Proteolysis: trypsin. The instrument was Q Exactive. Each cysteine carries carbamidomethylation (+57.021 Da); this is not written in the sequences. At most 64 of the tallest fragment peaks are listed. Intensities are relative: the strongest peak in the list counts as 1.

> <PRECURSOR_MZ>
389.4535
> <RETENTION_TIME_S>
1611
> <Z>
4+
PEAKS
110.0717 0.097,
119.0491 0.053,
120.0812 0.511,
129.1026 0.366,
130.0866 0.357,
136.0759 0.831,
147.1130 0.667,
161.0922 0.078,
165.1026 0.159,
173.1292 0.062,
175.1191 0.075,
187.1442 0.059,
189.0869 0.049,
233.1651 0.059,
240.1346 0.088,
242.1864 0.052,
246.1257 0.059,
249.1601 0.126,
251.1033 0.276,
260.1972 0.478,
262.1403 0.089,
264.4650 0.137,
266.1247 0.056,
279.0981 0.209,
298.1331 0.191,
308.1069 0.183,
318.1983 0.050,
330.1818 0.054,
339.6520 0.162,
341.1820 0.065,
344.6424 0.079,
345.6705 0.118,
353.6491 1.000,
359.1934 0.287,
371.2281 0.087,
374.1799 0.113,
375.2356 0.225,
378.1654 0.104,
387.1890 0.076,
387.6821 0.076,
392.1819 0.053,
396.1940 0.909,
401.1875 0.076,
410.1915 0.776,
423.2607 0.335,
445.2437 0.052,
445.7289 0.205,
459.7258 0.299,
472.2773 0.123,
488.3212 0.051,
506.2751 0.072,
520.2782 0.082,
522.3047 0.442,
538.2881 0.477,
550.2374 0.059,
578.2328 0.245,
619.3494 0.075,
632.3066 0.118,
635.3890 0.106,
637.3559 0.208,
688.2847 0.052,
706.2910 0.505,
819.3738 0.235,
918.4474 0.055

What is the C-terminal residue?
Lysine, written K.

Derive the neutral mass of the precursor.
Subtract 1.00728 from the m/z and multiply the result by 4: 1553.785 Da.

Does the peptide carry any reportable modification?
No.

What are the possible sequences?
TSDHHQIVVDYLK, high, 99%

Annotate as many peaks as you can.
147.1130 (y1), 260.1972 (y2), 423.2607 (y3), 538.2881 (y4), 637.3559 (y5), 189.0869 (b2), 578.2328 (b5), 706.2910 (b6), 353.6491 (b6 2+), 819.3738 (b7), 410.1915 (b7 2+), 918.4474 (b8), 459.7258 (b8 2+), 129.1026 (y1-H2O), 130.0866 (y1-NH3), 242.1864 (y2-H2O), 520.2782 (y4-H2O), 619.3494 (y5-H2O), 688.2847 (b6-H2O), 344.6424 (b6-H2O 2+), 401.1875 (b7-H2O 2+), 161.0922 (a2), 550.2374 (a5), 251.1033 (DY-CO internal), 266.1247 (HQ internal), 279.0981 (DY internal), 378.1654 (VDY internal), 392.1819 (DYL internal), 110.0717 (Imm-H), 136.0759 (Imm-Y)

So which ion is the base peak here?
The peak at m/z 353.6491 is assigned to b6 2+, which represents the first 6 residues (TSDHHQ), charge 2+.

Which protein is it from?
thioredoxin-dependent peroxiredoxin (GPY51_01100, A0A6L9JEX2), residues 141 to 153.

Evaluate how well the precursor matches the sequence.
Theoretical m/z 389.4532; mass error +0.7 ppm.

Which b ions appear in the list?
b2, b5, b6, b7 and b8.